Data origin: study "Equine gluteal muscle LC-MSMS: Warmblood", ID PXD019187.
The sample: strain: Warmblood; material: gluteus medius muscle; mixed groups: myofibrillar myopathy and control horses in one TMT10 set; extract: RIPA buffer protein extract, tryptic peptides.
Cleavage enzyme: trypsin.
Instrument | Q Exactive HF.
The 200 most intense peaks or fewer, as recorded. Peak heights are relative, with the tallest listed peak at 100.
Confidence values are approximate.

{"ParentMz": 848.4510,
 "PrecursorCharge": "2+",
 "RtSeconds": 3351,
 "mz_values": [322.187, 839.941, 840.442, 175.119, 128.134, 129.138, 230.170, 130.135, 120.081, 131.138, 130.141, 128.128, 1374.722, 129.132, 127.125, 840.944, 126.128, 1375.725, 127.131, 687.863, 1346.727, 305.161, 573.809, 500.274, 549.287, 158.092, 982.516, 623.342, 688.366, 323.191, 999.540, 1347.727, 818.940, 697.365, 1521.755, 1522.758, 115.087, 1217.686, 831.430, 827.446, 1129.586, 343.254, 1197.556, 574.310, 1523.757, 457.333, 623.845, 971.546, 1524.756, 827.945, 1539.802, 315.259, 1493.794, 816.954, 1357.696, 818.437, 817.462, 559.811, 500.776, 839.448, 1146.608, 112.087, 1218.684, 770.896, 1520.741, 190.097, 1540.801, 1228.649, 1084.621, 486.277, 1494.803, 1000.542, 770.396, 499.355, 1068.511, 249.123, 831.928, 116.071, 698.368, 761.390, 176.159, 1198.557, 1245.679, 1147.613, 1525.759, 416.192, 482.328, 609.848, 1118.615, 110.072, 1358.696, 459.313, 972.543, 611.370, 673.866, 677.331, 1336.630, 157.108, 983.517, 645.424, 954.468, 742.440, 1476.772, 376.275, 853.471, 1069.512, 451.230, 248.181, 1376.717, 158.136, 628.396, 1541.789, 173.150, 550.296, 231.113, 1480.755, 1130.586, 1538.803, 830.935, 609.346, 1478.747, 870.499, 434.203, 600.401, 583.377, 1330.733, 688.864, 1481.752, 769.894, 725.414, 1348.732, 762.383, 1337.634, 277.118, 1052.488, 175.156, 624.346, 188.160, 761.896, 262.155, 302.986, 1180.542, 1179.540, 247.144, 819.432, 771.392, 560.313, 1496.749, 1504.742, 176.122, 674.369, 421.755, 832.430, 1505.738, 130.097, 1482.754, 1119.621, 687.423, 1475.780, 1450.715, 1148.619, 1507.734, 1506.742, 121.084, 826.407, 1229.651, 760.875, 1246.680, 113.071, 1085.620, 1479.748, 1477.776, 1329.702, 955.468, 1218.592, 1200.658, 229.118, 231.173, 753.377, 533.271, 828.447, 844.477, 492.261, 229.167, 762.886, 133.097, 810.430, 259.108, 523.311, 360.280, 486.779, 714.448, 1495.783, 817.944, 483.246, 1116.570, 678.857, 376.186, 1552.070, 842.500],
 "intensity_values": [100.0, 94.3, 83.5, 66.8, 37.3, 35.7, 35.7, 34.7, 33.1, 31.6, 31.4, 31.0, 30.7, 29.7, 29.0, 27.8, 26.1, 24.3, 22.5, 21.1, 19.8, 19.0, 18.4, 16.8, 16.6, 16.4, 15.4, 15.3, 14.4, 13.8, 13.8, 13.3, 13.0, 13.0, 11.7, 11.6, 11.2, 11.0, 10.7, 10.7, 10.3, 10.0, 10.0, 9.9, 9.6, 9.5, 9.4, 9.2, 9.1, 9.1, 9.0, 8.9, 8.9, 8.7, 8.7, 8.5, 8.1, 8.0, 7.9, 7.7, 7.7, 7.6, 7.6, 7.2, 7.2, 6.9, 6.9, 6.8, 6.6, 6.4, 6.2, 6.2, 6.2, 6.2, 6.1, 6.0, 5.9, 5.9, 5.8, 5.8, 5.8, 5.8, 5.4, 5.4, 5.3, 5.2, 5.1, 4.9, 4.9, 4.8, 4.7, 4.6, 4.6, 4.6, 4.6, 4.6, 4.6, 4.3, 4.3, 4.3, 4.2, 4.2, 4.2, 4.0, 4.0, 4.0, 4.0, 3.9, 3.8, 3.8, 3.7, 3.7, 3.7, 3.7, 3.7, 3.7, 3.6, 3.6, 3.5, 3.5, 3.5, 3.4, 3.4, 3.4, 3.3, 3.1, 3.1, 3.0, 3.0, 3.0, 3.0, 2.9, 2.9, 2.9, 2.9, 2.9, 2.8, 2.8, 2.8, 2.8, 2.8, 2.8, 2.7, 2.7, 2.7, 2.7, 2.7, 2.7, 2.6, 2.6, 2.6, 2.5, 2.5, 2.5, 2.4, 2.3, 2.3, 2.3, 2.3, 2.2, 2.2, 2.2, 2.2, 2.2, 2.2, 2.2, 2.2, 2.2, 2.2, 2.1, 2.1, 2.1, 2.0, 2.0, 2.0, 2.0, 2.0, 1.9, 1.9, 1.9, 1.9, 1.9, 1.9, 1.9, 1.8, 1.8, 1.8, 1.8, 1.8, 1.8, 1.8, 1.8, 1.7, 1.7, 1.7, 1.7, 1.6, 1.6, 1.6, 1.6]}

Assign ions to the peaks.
[(175.119, "y1 +R"), (322.187, "y2 +F"), (451.230, "y3 +E"), (697.365, "y5 +FV"), (826.407, "y6 +E"), (954.468, "y7 +Q"), (1068.511, "y8 +N"), (1197.556, "y9 +E"), (677.331, "y10++ +R"), (343.254, "b1 +(+229.16)-L"), (499.355, "b2 +R"), (628.396, "b3 +E"), (742.440, "b4 +N"), (870.499, "b5 +Q"), (999.540, "b6 +E"), (500.274, "b6++"), (1146.608, "b7 +F"), (573.809, "b7++"), (1245.679, "b8 +V"), (623.342, "b8++"), (1374.722, "b9 +E"), (687.863, "b9++"), (157.108, "y1-H2O"), (158.092, "y1-NH3"), (305.161, "y2-NH3"), (434.203, "y3-NH3"), (533.271, "y4-NH3"), (1179.540, "y9-H2O"), (1336.630, "y10-NH3"), (482.328, "b2-NH3"), (611.370, "b3-NH3"), (725.414, "b4-NH3"), (853.471, "b5-NH3"), (982.516, "b6-NH3"), (1129.586, "b7-NH3"), (1228.649, "b8-NH3"), (1357.696, "b9-NH3"), (678.857, "b9-H2O++"), (315.259, "a1"), (600.401, "a3"), (714.448, "a4"), (842.500, "a5"), (971.546, "a6"), (1118.615, "a7"), (1217.686, "a8"), (1346.727, "a9"), (839.448, "precursor-H2O++"), (839.941, "precursor-NH3++"), (229.118, "internal-VE"), (247.144, "internal-FV"), (249.123, "internal-EF-CO"), (259.108, "internal-EF-H2O"), (277.118, "internal-EF"), (376.186, "internal-EFV"), (112.087, "imm(R-NH3)"), (120.081, "imm(F)"), (230.170, "intact tag"), (126.128, "reporter ion"), (127.125, "reporter ion"), (127.131, "reporter ion"), (128.128, "reporter ion"), (128.134, "reporter ion"), (129.132, "reporter ion"), (129.138, "reporter ion"), (130.135, "reporter ion"), (130.141, "reporter ion"), (131.138, "reporter ion"), (121.084, "imm(F) isotope"), (176.122, "y1 isotope"), (231.173, "intact tag isotope"), (323.191, "y2 isotope"), (500.776, "b6++ isotope"), (574.310, "b7++ isotope"), (623.845, "b8++ isotope"), (624.346, "b8++ 2nd isotope"), (688.366, "b9++ isotope"), (688.864, "b9++ 2nd isotope"), (698.368, "y5 isotope"), (840.442, "precursor-NH3++ isotope"), (840.944, "precursor-NH3++ 2nd isotope"), (955.468, "y7 isotope"), (983.517, "b6-NH3 isotope"), (1000.542, "b6 isotope"), (1069.512, "y8 isotope"), (1119.621, "a7 isotope"), (1130.586, "b7-NH3 isotope"), (1147.613, "b7 isotope"), (1180.542, "y9-H2O isotope"), (1198.557, "y9 isotope"), (1218.684, "a8 isotope"), (1229.651, "b8-NH3 isotope"), (1246.680, "b8 isotope"), (1337.634, "y10-NH3 isotope"), (1347.727, "a9 isotope"), (1348.732, "a9 2nd isotope"), (1358.696, "b9-NH3 isotope"), (1375.725, "b9 isotope"), (1376.717, "b9 2nd isotope")]

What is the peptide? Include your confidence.
(+229.16)-LRENQEFVEFR
Probability correct: 0.99
Other contenders: none found
Likely interfering peptide: (+229.16)-FGDPVVQSDM(+15.99)K(+229.16), charge 2, m/z 848.95; its peaks: y1 376.275, y2 523.311, b3 549.287, b6 844.477, b7 972.543, y8 1148.619